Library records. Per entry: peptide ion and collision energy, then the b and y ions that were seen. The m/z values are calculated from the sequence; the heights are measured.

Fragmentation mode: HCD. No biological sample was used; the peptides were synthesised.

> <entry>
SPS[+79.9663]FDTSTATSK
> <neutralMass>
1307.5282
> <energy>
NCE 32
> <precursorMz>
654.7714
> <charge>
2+
#Product m/z	norm. int.	annotation
147.113	0.17	y1
185.092	0.27	b2
234.145	0.35	y2
335.193	0.31	y3
352.090	0.06	b3
406.230	0.16	y4
507.277	0.16	y5
594.309	0.27	y6
695.357	0.57	y7
810.384	0.96	y8
957.452	1.00	y9

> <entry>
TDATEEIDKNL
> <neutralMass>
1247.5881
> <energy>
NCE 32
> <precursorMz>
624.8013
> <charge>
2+
#Product m/z	norm. int.	annotation
132.102	0.18	y1
217.082	1.00	b2
246.145	0.13	y2
288.119	0.34	b3
374.240	0.16	y3
389.167	0.10	b4
489.267	0.19	y4
602.351	0.17	y5
647.252	0.09	b6
731.393	0.16	y6
860.436	0.22	y7
961.484	0.18	y8
1032.521	0.22	y9
1117.501	0.14	b10
1147.548	0.10	y10

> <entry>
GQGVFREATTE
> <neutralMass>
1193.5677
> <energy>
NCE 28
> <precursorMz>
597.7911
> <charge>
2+
#Product m/z	norm. int.	annotation
148.060	0.40	y1
186.087	0.84	b2
243.109	0.29	b3
249.108	1.00	y2
342.177	0.21	b4
350.156	0.20	y3
421.193	0.04	y4
423.217	0.04	b8++
473.741	0.06	b9++
489.246	0.05	b5
505.251	0.06	y9++
524.265	0.12	b10++
550.235	0.04	y5
569.280	0.04	y10++
645.347	0.07	b6
706.337	0.18	y6
774.389	0.09	b7
845.426	0.38	b8
853.405	0.76	y7
946.474	0.57	b9
952.473	0.12	y8
1009.495	0.98	y9
1047.522	0.18	b10

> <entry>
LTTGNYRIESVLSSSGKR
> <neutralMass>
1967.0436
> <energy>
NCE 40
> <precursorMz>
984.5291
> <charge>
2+
#Product m/z	norm. int.	annotation
175.119	1.00	y1
215.139	0.11	b2
447.267	0.05	y4
534.299	0.09	y5
621.331	0.11	y6
734.416	0.13	y7
741.407	0.08	y13++
806.416	0.06	b7
833.484	0.06	y8
920.516	0.33	y9
1048.542	0.13	b9
1049.559	0.29	y10
1135.574	0.07	b10
1162.643	0.24	y11
1234.643	0.07	b11

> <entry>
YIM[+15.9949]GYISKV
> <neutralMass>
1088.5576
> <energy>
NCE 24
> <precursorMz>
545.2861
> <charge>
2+
#Product m/z	norm. int.	annotation
118.086	0.04	y1
246.181	0.08	y2
277.155	0.32	b2
333.213	0.15	y3
407.212	0.11	y7++
424.190	0.21	b3
446.297	0.09	y4
463.754	0.14	y8++
481.212	0.05	b4
486.747	0.07	b8++
609.361	0.03	y5
644.275	0.11	b5
666.382	0.35	y6
757.359	0.10	b6
813.417	1.00	y7
844.391	0.07	b7
926.502	0.08	y8
972.486	0.03	b8